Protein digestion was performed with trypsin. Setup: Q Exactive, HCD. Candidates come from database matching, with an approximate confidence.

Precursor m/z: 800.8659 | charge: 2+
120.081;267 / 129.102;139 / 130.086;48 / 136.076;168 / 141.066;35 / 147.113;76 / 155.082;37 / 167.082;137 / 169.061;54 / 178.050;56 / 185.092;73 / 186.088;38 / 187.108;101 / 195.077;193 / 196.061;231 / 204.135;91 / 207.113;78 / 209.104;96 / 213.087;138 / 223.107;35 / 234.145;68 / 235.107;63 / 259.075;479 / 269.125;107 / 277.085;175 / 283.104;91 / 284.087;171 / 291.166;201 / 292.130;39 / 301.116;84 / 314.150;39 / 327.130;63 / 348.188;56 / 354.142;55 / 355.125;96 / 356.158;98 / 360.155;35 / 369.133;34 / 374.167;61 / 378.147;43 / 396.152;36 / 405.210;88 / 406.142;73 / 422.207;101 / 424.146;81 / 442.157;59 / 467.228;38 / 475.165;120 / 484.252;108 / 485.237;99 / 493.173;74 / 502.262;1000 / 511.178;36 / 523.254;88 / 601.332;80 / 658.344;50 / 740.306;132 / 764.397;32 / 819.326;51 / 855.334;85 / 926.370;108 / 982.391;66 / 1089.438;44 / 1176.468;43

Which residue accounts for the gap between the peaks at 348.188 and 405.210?
The distance between the peaks is 57.022, which fits the residue mass of glycine (G), 57.021.

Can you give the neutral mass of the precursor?
The value is 1599.717 Da, the product of (m/z − 1.00728) and 2.

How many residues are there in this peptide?
Peptide length = 16 residues.

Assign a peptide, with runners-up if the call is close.
QGDASSSGFYVPGNSK (prob. 99%)

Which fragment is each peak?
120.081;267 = Imm-F / 129.102;139 = y1-H2O / 130.086;48 = y1-NH3 / 136.076;168 = Imm-Y / 141.066;35 = n/a / 147.113;76 = y1 / 155.082;37 = PG internal / 167.082;137 = n/a / 169.061;54 = b2-NH3 / 178.050;56 = n/a / 185.092;73 = n/a / 186.088;38 = b2 / 187.108;101 = n/a / 195.077;193 = n/a / 196.061;231 = n/a / 204.135;91 = n/a / 207.113;78 = n/a / 209.104;96 = n/a / 213.087;138 = n/a / 223.107;35 = n/a / 234.145;68 = y2 / 235.107;63 = n/a / 259.075;479 = n/a / 269.125;107 = PGN internal / 277.085;175 = n/a / 283.104;91 = b3-H2O / 284.087;171 = b3-NH3 / 291.166;201 = n/a / 292.130;39 = SGF internal / 301.116;84 = b3 / 314.150;39 = n/a / 327.130;63 = n/a / 348.188;56 = y3 / 354.142;55 = b4-H2O / 355.125;96 = b4-NH3 / 356.158;98 = PGNS internal / 360.155;35 = n/a / 369.133;34 = n/a / 374.167;61 = n/a / 378.147;43 = n/a / 396.152;36 = n/a / 405.210;88 = y4 / 406.142;73 = n/a / 422.207;101 = n/a / 424.146;81 = n/a / 442.157;59 = b5-NH3 / 467.228;38 = GFYV internal / 475.165;120 = n/a / 484.252;108 = y5-H2O / 485.237;99 = y5-NH3 / 493.173;74 = n/a / 502.262;1000 = y5 / 511.178;36 = n/a / 523.254;88 = n/a / 601.332;80 = y6 / 658.344;50 = n/a / 740.306;132 = n/a / 764.397;32 = y7 / 819.326;51 = b9-H2O / 855.334;85 = n/a / 926.370;108 = n/a / 982.391;66 = b10-H2O / 1089.438;44 = n/a / 1176.468;43 = n/a
Probably mixed in: EM(ox)FSYADGC(cam)TMSGK, 2+, precursor 800.31. Ions: 204.135 y2; 277.085 b2; 291.166 y3; 422.207 y4; 523.254 y5; 740.306 y7; 855.334 y8; 926.370 y9; 1089.438 y10; 1176.468 y11